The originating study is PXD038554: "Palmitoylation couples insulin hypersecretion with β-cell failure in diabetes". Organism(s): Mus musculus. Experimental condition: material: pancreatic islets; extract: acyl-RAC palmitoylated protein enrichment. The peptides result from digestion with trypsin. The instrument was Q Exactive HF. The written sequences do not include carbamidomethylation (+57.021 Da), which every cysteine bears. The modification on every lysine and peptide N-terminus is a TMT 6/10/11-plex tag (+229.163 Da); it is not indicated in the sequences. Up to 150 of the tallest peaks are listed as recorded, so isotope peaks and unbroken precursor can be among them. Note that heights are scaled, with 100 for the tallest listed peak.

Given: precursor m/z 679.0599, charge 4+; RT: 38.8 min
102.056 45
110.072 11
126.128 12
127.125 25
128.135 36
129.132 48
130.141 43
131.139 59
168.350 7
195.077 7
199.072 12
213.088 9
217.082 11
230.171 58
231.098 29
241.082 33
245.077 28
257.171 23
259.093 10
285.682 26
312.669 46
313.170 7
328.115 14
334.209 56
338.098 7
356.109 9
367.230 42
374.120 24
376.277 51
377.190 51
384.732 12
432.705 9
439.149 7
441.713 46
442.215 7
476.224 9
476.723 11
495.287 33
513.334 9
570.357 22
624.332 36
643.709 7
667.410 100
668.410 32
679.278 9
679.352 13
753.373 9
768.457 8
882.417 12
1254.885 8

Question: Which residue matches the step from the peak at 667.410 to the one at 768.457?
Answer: The spacing comes out at 101.047. That corresponds to threonine (T), residue mass 101.048.

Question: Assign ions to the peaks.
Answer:
- 376.277: y1 +K
- 513.334: y2 +H
- 257.171: y2²⁺
- 570.357: y3 +G
- 285.682: y3²⁺
- 667.410: y4 +P
- 334.209: y4²⁺
- 768.457: y5 +T
- 384.732: y5²⁺
- 367.230: b1 +H
- 495.287: b2 +Q
- 624.332: b3 +E
- 312.669: b3²⁺
- 753.373: b4 +E
- 377.190: b4²⁺
- 882.417: b5 +E
- 441.713: b5²⁺
- 432.705: b5-H2O²⁺
- 476.224: b6-H2O²⁺
- 199.072: ES-H2O internal
- 213.088: ET-H2O internal
- 217.082: ES internal
- 231.098: ET internal
- 241.082: EE-H2O internal
- 245.077: ED internal
- 259.093: EE internal
- 356.109: EED-H2O internal
- 374.120: EED internal
- 102.056: imm. E
- 110.072: imm. H
- 230.171: intact tag
- 126.128: reporter ion
- 127.125: reporter ion
- 128.135: reporter ion
- 129.132: reporter ion
- 130.141: reporter ion
- 131.139: reporter ion
- 313.170: b3²⁺+i
- 442.215: b5²⁺+i
- 476.723: b6-H2O²⁺+i
- 668.410: y4+i

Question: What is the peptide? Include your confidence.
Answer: HQEEESETEEDEEDTPGHK
How sure: confident, 99%

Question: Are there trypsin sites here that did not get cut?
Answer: Missed cleavages: none.

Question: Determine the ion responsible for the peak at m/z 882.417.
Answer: m/z 882.417 is assigned as b5, that is, the first 5 residues (HQEEE), charge 1+.

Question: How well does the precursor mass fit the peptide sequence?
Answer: From the calculated m/z, 679.0583, an error of +2.4 ppm follows.